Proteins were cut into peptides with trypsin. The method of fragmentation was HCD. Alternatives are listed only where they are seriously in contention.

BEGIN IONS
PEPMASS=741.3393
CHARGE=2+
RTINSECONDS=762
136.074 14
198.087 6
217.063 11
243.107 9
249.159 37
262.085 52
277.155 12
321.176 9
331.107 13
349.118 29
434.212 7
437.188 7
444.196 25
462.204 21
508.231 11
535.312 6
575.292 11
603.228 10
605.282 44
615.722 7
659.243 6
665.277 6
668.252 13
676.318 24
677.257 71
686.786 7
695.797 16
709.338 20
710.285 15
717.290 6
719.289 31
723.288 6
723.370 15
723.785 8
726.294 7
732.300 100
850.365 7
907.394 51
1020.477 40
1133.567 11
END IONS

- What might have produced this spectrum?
  M(ox)NSLLGC(pam)APHQHS [very likely]

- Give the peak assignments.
  * 198.09 = b2-CH4SO+
* 243.11 = y2+
* 262.09 = b2+
* 331.11 = b3-H2O+
* 349.12 = b3+
* 434.21 = a4+
* 444.20 = b4-H2O+
* 462.20 = b4+
* 508.23 = y4+
* 575.29 = b5+
* 605.28 = y5+
* 676.32 = y6+
* 709.34 = precursor-CH4SO++
* 850.37 = y7+
* 907.39 = y8+
* 1020.48 = y9+
* 1133.57 = y10+